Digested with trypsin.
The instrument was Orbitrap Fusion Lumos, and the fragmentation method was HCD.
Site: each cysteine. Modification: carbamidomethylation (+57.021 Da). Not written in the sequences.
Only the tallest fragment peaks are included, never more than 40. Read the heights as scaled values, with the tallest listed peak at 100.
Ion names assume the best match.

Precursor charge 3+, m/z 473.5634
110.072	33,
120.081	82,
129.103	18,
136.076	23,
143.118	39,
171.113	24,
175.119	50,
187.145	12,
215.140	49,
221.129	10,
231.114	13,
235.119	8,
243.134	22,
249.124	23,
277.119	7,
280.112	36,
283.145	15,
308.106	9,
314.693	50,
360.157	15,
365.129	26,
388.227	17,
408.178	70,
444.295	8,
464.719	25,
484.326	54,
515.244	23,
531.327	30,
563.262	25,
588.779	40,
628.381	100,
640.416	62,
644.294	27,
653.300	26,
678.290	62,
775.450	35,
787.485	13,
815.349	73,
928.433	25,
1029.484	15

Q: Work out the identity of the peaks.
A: 175.119 -> y(1) +R; 563.262 -> y(4) +CLD; 678.290 -> y(5) +D; 815.349 -> y(6) +H; 408.178 -> y(6)(2+); 928.433 -> y(7) +L; 464.719 -> y(7)(2+); 1029.484 -> y(8) +T; 515.244 -> y(8)(2+); 588.779 -> y(9)(2+) +F; 653.300 -> y(10)(2+) +E; 243.134 -> b(2) +IE; 644.294 -> y(10)-H2O(2+); 215.140 -> a(2); 221.129 -> int(FT-CO); 231.114 -> int(FT-H2O); 249.124 -> int(FT); 277.119 -> int(EF); 110.072 -> immonium H; 120.081 -> immonium F

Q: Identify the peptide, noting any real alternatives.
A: IEFTLHDCLDR - high
Looks chimeric with: CFGVPLVR, 2+, precursor 474.26. Ions: 308.106 -> b(2); 365.129 -> b(3); 484.326 -> y(4); 640.416 -> y(6); 787.485 -> y(7)